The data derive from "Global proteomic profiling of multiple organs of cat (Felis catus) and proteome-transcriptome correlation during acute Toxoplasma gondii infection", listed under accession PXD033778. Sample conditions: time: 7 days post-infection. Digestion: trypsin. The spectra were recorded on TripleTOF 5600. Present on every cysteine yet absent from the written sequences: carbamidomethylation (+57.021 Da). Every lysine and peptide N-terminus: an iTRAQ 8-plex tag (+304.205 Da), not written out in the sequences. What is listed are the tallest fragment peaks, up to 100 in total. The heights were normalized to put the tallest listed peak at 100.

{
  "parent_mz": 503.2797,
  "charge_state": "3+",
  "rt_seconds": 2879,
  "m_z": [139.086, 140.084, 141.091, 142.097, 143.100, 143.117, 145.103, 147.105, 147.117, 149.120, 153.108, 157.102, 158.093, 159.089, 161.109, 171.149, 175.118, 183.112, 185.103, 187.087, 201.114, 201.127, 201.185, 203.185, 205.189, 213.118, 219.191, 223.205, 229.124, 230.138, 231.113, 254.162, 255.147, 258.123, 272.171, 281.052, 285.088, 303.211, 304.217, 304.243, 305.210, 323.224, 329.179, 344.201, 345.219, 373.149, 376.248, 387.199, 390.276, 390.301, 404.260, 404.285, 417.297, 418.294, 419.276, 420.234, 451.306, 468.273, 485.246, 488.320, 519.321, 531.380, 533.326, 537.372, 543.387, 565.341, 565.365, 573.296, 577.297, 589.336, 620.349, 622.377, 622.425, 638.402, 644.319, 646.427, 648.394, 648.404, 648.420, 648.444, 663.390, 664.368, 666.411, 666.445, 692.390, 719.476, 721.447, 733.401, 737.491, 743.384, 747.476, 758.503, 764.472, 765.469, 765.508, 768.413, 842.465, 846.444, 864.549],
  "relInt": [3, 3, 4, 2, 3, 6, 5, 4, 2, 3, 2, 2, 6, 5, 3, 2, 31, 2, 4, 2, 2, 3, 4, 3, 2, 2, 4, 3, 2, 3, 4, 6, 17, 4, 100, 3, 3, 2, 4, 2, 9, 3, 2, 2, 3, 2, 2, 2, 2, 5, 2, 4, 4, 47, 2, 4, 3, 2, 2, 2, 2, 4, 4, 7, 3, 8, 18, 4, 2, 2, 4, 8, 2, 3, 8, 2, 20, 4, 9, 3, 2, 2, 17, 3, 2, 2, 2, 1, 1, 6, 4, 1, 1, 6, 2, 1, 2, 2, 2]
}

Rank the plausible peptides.
LFTVVAWDPR 99%

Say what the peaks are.
y1-NH3	158.093
immonium W	159.089
y1	175.118
y2-H2O	254.162
y2-NH3	255.147
int AW	258.123
y2	272.171
intact tag	305.210
int AWD	373.149
y3	387.199
a1	390.301
b1	418.294
a2	537.372
b2	565.365
y5	644.319
b3-H2O	648.404
b3	666.411
y6	743.384
b4-H2O	747.476
b5	864.549

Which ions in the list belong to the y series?
y1, y2, y3, y5 and y6.

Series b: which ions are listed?
b1, b2, b3 and b5.

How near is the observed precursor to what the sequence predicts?
The mass error is -21.8 ppm, as the calculated m/z is 503.2907.

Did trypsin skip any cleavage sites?
Missed sites: 0.